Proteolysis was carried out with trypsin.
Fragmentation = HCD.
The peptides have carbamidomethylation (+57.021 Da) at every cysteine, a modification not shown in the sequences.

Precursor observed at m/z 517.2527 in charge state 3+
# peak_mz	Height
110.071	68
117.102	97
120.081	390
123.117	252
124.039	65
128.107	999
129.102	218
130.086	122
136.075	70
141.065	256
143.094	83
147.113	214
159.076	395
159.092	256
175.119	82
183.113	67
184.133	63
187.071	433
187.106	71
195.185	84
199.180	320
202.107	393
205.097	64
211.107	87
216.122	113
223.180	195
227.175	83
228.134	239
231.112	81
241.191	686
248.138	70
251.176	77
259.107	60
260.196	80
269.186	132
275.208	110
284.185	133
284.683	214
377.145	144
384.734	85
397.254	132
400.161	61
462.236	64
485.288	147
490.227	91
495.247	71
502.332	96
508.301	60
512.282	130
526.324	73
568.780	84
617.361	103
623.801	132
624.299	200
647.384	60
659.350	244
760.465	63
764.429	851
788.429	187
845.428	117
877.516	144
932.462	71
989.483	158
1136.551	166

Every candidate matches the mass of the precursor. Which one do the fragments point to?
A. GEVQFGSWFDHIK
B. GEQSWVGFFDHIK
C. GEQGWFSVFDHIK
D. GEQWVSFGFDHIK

Selected: A, GEVQFGSWFDHIK. In terms of matched b and y ions, the counts are 12 for A, 6 for B, 6 for C and 6 for D.

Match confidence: secure
Peaks accounted for: 147.113 y1, 260.196 y2, 397.254 y3, 512.282 y4, 659.350 y5, 845.428 y6, 932.462 y7, 989.483 y8, 495.247 y8 2+, 1136.551 y9, 568.780 y9 2+, 187.071 b2, 129.102 y1-H2O, 130.086 y1-NH3, 623.801 y10-H2O 2+, 624.299 y10-NH3 2+, 159.076 a2, 400.161 internal-FDH, 110.071 imm H, 120.081 imm F, 159.092 imm W